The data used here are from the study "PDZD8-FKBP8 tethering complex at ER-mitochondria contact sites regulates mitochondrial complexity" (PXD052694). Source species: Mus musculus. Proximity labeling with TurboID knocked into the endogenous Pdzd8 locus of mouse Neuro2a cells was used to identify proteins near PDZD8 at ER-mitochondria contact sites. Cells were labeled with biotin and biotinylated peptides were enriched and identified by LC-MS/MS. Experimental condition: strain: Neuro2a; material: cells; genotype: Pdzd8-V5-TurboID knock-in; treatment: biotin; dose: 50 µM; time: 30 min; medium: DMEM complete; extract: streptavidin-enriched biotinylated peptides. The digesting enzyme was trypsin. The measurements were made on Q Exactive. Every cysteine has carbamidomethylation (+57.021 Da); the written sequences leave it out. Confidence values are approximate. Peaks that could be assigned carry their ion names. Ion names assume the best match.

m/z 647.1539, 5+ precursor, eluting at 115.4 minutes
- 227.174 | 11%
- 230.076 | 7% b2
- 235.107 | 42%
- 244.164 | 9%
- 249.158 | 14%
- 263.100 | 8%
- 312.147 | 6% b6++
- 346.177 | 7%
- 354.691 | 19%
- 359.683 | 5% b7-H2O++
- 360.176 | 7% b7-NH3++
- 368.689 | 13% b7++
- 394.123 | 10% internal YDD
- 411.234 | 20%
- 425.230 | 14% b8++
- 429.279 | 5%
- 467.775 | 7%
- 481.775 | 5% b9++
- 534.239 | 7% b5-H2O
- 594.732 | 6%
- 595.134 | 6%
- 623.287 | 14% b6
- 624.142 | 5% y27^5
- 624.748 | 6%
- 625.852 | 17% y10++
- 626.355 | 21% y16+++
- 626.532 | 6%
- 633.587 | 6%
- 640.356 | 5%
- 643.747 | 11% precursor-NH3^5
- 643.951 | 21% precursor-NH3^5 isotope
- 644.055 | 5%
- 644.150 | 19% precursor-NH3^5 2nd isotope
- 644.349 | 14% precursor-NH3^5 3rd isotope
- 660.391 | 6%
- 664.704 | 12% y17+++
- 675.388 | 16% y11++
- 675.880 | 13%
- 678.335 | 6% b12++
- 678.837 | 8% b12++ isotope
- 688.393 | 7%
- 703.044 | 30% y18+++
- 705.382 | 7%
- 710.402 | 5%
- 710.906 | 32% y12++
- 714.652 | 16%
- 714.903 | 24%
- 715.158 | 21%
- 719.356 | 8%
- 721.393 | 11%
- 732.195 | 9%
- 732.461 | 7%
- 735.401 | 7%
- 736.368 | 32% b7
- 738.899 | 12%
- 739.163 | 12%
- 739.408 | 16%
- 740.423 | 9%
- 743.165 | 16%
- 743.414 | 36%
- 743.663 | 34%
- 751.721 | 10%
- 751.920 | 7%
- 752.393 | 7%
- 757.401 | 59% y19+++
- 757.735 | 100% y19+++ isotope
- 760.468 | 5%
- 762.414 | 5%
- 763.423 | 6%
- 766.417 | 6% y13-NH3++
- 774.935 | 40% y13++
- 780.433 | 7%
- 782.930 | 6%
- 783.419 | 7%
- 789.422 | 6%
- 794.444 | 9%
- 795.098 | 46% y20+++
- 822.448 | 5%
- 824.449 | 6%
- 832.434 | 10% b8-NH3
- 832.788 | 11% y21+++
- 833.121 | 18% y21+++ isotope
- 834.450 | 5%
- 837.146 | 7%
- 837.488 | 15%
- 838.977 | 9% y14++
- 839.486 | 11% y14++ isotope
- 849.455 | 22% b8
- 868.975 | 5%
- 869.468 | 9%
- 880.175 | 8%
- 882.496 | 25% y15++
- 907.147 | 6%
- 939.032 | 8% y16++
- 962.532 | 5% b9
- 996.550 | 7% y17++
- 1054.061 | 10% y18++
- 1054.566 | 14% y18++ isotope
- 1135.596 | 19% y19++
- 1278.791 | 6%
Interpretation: DNGKHALIIYDDLSKQAVAYRQMSLLLR [99%]
PTMs: none
Monoisotopic mass: 3230.7234 Da
Intensity explained: 55%
Protein: ATP synthase F(1) complex subunit alpha, mitochondrial (Atp5f1a, Q03265)
Location: 302-329
Residues the ladder does not order: G3-A6, A19-R28